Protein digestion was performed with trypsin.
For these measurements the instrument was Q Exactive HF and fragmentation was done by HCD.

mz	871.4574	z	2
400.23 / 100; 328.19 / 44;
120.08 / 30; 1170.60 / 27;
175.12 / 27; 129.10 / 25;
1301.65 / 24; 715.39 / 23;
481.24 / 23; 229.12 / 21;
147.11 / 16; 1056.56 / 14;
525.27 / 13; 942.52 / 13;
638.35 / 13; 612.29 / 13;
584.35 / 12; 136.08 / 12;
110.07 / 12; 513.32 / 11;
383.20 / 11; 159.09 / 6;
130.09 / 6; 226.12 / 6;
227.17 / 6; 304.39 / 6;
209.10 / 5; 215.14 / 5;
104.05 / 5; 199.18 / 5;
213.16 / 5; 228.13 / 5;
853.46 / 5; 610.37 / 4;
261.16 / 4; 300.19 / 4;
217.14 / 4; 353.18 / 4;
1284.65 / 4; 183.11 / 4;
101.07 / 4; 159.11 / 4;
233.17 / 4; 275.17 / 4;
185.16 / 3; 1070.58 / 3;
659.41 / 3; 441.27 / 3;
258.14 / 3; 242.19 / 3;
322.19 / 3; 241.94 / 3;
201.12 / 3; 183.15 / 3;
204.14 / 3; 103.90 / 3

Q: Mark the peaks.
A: 101.07 is Q immonium; 104.05 is M immonium; 175.12 is y1; 185.16 is internal VL-CO; 201.12 is a2; 213.16 is internal VL; 226.12 is internal PQ; 228.13 is internal AGV; 229.12 is b2; 300.19 is a3; 328.19 is b3; 383.20 is y3-NH3; 400.23 is y3; 441.27 is b4; 513.32 is y4; 584.35 is y5; 715.39 is y6; 942.52 is y9; 1056.56 is y10; 1170.60 is y11; 1301.65 is y12

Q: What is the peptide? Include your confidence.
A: IDVLMNNAGVMAIPQR
Match confidence: very high, 99%
Competing matches: none close

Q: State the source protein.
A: Protochlorophyllide reductase (PCOR1329_LOCUS57870, A0ABN9VHT7, Prorocentrum cordatum), residues 126 to 141.

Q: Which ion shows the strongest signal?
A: That's y3 at m/z 400.23, in other words the last 3 residues (PQR), charge 1+.

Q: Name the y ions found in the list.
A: y1, y3, y4, y5, y6, y9, y10, y11 and y12.